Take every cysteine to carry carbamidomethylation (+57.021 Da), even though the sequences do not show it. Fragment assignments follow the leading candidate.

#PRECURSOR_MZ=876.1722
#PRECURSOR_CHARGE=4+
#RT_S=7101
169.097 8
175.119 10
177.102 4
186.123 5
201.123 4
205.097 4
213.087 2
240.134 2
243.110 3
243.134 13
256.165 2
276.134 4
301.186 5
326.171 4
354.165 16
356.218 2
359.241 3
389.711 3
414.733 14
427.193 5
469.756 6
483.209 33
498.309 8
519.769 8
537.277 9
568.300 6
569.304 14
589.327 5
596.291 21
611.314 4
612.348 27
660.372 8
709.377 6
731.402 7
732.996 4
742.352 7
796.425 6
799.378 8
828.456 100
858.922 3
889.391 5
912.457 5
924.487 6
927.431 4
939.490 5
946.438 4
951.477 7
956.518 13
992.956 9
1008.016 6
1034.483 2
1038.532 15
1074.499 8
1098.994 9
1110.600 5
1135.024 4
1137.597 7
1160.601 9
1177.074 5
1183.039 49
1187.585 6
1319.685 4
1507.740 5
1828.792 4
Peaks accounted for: 175.119 is y1; 537.277 is y4; 927.431 is y16²⁺; 992.956 is y17²⁺; 1098.994 is y19²⁺; 732.996 is y19³⁺; 1183.039 is y21²⁺; 498.309 is b4; 612.348 is b5; 796.425 is b7; 924.487 is b8; 1038.532 is b9; 519.769 is b9²⁺; 1137.597 is b10; 569.304 is b10²⁺; 389.711 is b7-H2O²⁺; 427.193 is int. NPSQ
Assignment: RDLINPSQNVPAPDMGTGEREMAWIADQYAR
How sure: 90%
Mods: none | Elemental formula: C149H233N45O49S2 | Calculated mass: 3500.6565 Da | Cleavages seen: 11 of 30 | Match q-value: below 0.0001 | Precursor neutral mass: 3500.660 Da | Order not fixed by the main ion series: R1-I4, P6-S7, P11-A12, P13-D14, G16-D27, Q28-A30

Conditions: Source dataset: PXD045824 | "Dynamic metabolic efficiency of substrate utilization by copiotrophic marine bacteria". Species listed for the study: Alteromonas macleodii and Ruegeria pomeroyi DSS-3. Sample details: strain: DSS-3; material: cells; medium: acetate. The digest was prepared with trypsin. Data acquired on Orbitrap Fusion.